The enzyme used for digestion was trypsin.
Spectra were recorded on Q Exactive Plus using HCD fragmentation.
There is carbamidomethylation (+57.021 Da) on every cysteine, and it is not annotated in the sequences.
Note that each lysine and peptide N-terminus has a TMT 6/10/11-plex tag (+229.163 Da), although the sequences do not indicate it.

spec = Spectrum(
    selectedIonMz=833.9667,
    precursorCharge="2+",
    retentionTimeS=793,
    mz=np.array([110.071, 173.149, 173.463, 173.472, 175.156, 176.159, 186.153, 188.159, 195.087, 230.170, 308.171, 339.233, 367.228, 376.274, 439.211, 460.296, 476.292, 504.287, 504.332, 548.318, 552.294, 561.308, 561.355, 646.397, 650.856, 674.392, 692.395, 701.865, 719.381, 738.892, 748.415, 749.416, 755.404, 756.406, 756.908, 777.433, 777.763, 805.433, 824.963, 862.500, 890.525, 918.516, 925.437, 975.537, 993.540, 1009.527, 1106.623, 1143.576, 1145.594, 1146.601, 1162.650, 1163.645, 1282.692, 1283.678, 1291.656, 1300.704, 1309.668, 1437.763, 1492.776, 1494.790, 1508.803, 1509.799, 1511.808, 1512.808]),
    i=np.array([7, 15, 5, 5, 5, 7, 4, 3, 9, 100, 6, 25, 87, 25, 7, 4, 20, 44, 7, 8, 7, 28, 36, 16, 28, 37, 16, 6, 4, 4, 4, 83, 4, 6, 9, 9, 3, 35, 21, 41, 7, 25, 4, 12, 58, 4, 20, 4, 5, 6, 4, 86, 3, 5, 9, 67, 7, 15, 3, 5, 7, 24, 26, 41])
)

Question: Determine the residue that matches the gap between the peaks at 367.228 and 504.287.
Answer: The peaks are 137.059 apart, matching histidine (H) with residue mass 137.059.

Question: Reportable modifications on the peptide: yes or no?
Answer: No, there is none to report.

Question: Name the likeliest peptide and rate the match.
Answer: HHGIMIGMGQK
Posterior probability: 99%

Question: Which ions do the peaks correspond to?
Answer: 376.274: y1, 504.332: y2, 561.355: y3, 692.395: y4, 749.416: y5, 862.500: y6, 993.540: y7, 1106.623: y8, 1163.645: y9, 1300.704: y10, 650.856: y10++, 367.228: b1, 504.287: b2, 561.308: b3, 674.392: b4, 805.433: b5, 918.516: b6, 975.537: b7, 1291.656: b10, 1283.678: y10-NH3, 1145.594: b9-H2O, 339.233: a1, 476.292: a2, 646.397: a4, 777.433: a5, 890.525: a6, 824.963: prec-H2O++, 195.087: internal HG, 308.171: internal HGI, 439.211: internal HGIM, 110.071: H immonium, 230.170: intact tag, 1146.601: b9-H2O iso1